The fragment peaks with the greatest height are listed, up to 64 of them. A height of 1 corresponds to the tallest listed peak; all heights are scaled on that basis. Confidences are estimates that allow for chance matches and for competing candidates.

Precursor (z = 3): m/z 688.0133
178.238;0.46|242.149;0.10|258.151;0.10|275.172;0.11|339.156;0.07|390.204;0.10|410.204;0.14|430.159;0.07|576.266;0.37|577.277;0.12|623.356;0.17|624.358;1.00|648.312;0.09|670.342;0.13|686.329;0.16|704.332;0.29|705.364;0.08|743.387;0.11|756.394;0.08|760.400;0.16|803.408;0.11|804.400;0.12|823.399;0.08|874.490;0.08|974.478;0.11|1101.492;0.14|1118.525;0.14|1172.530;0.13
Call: AGIANLYGLAGSGNVQGEDQK
Match confidence: probable
Calculated monoisotopic mass: 2061.0127 Da
Precursor mass error: +2.6 ppm
Matched intensity: 45%
Cleavages seen: 9 of 20
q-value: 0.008
Precursor neutral mass: 2061.018 Da
Order not shown by the fragments: A1-I3, A4-G8, L9-A10, G11-S12, G13-N14, G17-E18, Q20-K21
Peak assignments: y2 +QK at 275.172 | y3 +D at 390.204 | y5 +GE at 576.266 | y6 +Q at 704.332 | y7 +V at 803.408 | y9 +GN at 974.478 | y11 +GS at 1118.525 | b3 +AGI at 242.149 | b8 at 760.400 | y2-NH3 at 258.151 | y11-NH3 at 1101.492 | y12-NH3 at 1172.530 | b5-NH3 at 410.204 | b8-NH3 at 743.387 | QGED internal at 430.159

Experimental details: This one is from Pyropia haitanensis. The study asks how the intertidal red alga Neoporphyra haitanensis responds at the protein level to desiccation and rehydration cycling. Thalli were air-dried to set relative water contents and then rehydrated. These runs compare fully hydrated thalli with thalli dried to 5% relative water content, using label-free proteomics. Sample conditions: material: thalli; treatment: hydrated (control). Proteolytic enzyme: trypsin. Measured on Orbitrap Fusion Lumos (HCD).